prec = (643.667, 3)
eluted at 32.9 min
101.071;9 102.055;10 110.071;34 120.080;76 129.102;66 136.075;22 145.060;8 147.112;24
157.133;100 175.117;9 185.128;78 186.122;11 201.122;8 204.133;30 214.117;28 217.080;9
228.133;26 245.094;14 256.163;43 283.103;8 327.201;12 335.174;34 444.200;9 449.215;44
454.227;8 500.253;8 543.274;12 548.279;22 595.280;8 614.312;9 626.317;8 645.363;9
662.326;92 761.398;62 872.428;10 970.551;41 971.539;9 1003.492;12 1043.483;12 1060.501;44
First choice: ALAASELNVGNQVNVNMGK
Assignment confidence: secure, 99%
Mods: none
Elemental formula: C80H137N25O28S
Calculated monoisotopic mass: 1927.9786 Da
Explained intensity: 69%
Source protein: RNA chaperone ProQ (proQ, Q9KRY6)
Precursor neutral mass: 1927.979 Da
Stretches of unproven order: A1-L2, S5-E6, L7-G10, N11-Q12
Explained peaks: 147.112 -> y_1, 204.133 -> y_2, 335.174 -> y_3, 449.215 -> y_4, 548.279 -> y_5, 662.326 -> y_6, 761.398 -> y_7, 1003.492 -> y_9, 185.128 -> b_2, 256.163 -> b_3, 327.201 -> b_4, 543.274 -> b_6, 129.102 -> y_1-H2O, 186.122 -> y_2-H2O, 872.428 -> y_8-NH3, 1043.483 -> y_10-NH3, 157.133 -> a_2, 214.117 -> int. NV, 217.080 -> int. SE, 228.133 -> int. LN, 101.071 -> Imm-Q, 102.055 -> Imm-E

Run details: Taxonomy: Vibrio cholerae O1 biovar El Tor str. N16961. Anti-FLAG co-immunoprecipitation from mid-log LB cultures; SP3 cleanup, reduction, alkylation, trypsin digestion; nanoLC on Acclaim PepMap C18 (50 cm) coupled to Q Exactive Plus; Proteome Discoverer SequestHT search. enzyme=trypsin. The spectra come from Q Exactive Plus, and fragmentation was by HCD.